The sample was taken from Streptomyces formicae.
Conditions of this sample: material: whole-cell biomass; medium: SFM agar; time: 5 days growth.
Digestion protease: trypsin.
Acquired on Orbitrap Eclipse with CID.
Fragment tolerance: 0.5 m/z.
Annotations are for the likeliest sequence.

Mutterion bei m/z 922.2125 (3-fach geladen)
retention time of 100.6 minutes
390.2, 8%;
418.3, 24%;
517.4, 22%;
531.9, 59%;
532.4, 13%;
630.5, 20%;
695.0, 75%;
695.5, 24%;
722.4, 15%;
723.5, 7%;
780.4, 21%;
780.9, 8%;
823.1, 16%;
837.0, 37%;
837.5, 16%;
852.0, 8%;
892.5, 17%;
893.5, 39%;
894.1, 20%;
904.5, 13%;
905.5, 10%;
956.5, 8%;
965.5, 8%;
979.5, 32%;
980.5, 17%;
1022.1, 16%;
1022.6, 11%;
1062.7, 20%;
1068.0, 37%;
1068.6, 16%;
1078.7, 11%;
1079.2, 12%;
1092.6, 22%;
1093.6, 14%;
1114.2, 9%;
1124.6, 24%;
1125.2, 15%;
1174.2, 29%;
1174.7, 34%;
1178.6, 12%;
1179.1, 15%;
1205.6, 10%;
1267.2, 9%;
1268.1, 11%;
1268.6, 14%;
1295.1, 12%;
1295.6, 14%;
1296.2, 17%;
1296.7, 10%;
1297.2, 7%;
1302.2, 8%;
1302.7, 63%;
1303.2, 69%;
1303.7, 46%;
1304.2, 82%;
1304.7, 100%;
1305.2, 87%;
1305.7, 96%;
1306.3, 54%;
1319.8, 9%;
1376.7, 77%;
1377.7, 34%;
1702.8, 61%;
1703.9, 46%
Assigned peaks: y6 = 722.4, y8 +GI = 892.5, y9 +S = 979.5, y10 +L = 1092.6, y11 +L = 1205.6, y12 +N = 1319.8, y13 +G = 1376.7, y17 = 1702.8, y17^2+ = 852.0, y18^2+ +K(tmtpro) = 1068.0, y19^2+ +I = 1124.6, y20^2+ +V = 1174.2, b1 +(tmtpro)-L = 418.3, b2 +V = 517.4, b3 +I = 630.5, b4 +K(tmtpro) = 1062.7, b4^2+ = 531.9, b8^2+ = 695.0, b10^2+ +GN = 780.4, b11^2+ +L = 837.0, b12^2+ +L = 893.5, b14^2+ +SG = 965.5, b15^2+ +I = 1022.1, b16^2+ +L = 1078.7, b17^2+ +A = 1114.2, b18^2+ +E = 1179.1, b20^2+ +YA = 1296.2, b14-H2O^2+ = 956.5, a1 = 390.2, y9 isotope = 980.5, y10 isotope = 1093.6, y13 isotope = 1377.7, y17 isotope = 1703.9
Candidate sequences:
1) (tmtpro)-LVIK(tmtpro)PGGDGNLLSGILAEYAR: confident, 99%
PTMs: a TMTpro tag on the N-terminus and a TMTpro tag on K4; Monoisotopic mass: 2763.6144 Da; Explained intensity: 49%; Backbone bonds with an ion: 16 of 20; Protein's organism: Streptomyces formicae; Order not fixed by the main ion series: P5-D8, Y19-A20